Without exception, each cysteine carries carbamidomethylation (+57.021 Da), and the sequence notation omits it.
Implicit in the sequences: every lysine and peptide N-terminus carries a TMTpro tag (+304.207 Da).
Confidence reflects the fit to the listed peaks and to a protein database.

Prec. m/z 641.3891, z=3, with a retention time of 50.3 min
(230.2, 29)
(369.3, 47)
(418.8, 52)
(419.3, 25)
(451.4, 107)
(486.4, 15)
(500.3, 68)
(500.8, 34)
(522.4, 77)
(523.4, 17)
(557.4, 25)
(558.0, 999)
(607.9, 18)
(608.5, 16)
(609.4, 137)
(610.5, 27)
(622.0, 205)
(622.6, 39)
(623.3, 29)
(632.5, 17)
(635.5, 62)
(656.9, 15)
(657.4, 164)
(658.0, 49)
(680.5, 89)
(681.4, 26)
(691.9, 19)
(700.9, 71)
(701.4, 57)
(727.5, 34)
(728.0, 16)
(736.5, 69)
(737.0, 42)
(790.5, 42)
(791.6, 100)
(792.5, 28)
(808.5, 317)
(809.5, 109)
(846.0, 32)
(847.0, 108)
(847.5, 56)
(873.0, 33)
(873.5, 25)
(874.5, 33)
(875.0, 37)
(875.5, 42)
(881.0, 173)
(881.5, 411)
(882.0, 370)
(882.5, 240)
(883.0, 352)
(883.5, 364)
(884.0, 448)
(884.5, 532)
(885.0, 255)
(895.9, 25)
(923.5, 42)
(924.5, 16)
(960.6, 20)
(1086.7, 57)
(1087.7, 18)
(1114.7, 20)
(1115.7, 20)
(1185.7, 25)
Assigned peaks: 451.4 -> y1 +K | 522.4 -> y2 +A | 609.4 -> y3 +S | 680.5 -> y4 +A | 808.5 -> y5 +Q | 923.5 -> y6 +D | 1086.7 -> y7 +Y | 1185.7 -> y8 +V | 369.3 -> b1 2+ +K | 418.8 -> b2 2+ +V | 500.3 -> b3 2+ +Y | 1114.7 -> b4 +D | 558.0 -> b4 2+ | 622.0 -> b5 2+ +Q | 657.4 -> b6 2+ +A | 700.9 -> b7 2+ +S | 736.5 -> b8 2+ +A | 790.5 -> y5-H2O | 791.6 -> y5-NH3 | 727.5 -> b8-H2O 2+ | 523.4 -> y2 isotope | 610.5 -> y3 isotope | 681.4 -> y4 isotope | 792.5 -> y5-NH3 isotope | 809.5 -> y5 isotope | 924.5 -> y6 isotope | 1087.7 -> y7 isotope
Peptide matches:
- KVYDQASAK [confident, 99%]
Formula: C68[13C]21H147N15[15N]6O24; Calculated monoisotopic mass: 1921.1454 Da; Error: +0.0 ppm; Bonds covered: 8 of 8; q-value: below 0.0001; Protein: Maltose/maltodextrin ABC transporter, substrate binding periplasmic protein MalE (KY5_2223, A0A291Q685); Protein positions: 242-250; Taxon: Streptomyces formicae; Observed mass: 1921.145 Da; Order not shown by the fragments: none

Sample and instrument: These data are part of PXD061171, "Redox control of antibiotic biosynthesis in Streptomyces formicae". The material is from Streptomyces formicae. The proteins underwent trypsin digestion. Acquisition details: instrument Orbitrap Eclipse, fragmentation CID. Fragment m/z values are accurate only to about 0.5.